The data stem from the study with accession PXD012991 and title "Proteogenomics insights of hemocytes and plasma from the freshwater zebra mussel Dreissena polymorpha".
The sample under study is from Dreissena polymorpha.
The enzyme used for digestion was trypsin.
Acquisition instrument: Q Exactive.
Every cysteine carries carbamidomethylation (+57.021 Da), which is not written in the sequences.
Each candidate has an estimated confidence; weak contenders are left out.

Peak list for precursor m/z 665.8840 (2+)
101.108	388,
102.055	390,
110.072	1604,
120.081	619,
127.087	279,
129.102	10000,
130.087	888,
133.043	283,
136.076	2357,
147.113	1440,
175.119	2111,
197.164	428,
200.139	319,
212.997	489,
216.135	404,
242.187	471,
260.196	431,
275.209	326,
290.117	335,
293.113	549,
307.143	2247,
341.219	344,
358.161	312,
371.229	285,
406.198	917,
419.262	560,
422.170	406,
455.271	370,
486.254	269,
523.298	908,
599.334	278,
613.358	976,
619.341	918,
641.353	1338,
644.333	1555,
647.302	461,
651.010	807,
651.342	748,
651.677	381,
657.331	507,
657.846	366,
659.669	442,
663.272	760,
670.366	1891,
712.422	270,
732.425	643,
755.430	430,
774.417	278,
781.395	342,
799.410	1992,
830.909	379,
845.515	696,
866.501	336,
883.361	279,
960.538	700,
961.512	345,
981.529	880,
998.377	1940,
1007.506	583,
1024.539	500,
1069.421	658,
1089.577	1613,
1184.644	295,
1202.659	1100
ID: KLEDLIAEGSKK
Confidence in the match: 0.99
Alternatives: none close
Elemental formula: C58H103N15O20 | Theoretical neutral mass: 1329.7504 Da | Precursor error: +2.3 ppm | Matched intensity: 38% | Backbone bonds with an ion: 9 of 11 | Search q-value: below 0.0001 | Source protein: Large ribosomal subunit protein P2 (DPMN_033989, A0A9D4M6P6) | Protein positions: 50-61 | Taxon: Dreissena polymorpha | Residues the ladder does not order: A7-E8, G9-S10
Peaks accounted for: 101.108 is a1, 102.055 is imm(E), 129.102 is y1-H2O, 130.087 is y1-NH3, 147.113 is y1, 242.187 is b2, 275.209 is y2, 371.229 is b3, 419.262 is y4, 486.254 is b4, 599.334 is b5, 619.341 is y6, 712.422 is b6, 732.425 is y7, 845.515 is y8, 960.538 is y9, 1089.577 is y10, 1184.644 is b11, 1202.659 is y11